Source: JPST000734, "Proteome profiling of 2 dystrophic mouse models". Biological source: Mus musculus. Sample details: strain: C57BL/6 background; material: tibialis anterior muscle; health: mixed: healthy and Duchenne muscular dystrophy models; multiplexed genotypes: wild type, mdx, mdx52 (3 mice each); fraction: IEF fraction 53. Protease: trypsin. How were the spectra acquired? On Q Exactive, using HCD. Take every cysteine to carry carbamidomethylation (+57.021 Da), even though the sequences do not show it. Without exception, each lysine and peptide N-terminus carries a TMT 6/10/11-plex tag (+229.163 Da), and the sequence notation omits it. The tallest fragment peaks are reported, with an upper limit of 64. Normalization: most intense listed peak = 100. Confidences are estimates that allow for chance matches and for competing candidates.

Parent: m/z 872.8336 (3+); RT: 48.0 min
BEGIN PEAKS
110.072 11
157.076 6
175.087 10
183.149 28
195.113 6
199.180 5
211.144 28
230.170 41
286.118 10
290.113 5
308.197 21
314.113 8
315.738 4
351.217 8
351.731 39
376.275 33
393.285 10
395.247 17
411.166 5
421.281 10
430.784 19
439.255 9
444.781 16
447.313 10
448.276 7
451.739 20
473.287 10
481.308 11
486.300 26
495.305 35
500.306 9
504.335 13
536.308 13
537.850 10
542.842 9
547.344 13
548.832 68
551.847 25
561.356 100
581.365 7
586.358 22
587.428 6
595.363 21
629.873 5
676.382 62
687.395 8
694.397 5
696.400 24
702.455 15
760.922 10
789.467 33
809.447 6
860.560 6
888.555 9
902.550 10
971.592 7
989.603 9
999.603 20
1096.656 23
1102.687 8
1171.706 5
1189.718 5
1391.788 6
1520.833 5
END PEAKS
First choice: KDSVTLSW[Oxidation]EPPLIDGGAK
Reliability: 90%
Could also be: nothing close
Monoisotopic mass: 2615.4779 Da | Bonds covered: 17 of 17 | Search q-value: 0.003 | Protein: Titin (Ttn, A2ASS6) | Protein positions: 27001-27018 | Protein's organism: Mus musculus | Measured neutral mass: 2615.479 Da | Order not shown by the fragments: none
Matched peaks: 183.149: PL-CO internal | 195.113: PP internal | 211.144: PL internal | 230.170: tag ion | 290.113: SW[Oxidation] internal | 308.197: PPL internal | 351.731: b2(2+) | 376.275: y1 | 395.247: b3(2+) | 421.281: PPLI internal | 439.255: PLID internal | 444.781: b4(2+) | 447.313: y2 | 486.300: b5-H2O(2+) | 495.305: b5(2+) | 500.306: y8(2+) | 504.335: y3 | 536.308: PPLID internal | 542.842: b6-H2O(2+) | 548.832: y9(2+) | 551.847: b6(2+) | 561.356: y4 | 586.358: b7-H2O(2+) | 587.428: b1 | 595.363: b7(2+) | 676.382: y5 | 687.395: b8-H2O(2+) | 696.400: b8(2+) | 702.455: b2 | 760.922: b9(2+) | 789.467: y6 | 809.447: b10(2+) | 860.560: a4 | 888.555: b4 | 902.550: y7 | 971.592: b5-H2O | 989.603: b5 | 999.603: y8 | 1096.656: y9 | 1102.687: b6 | 1171.706: b7-H2O | 1189.718: b7 | 1391.788: b8 | 1520.833: b9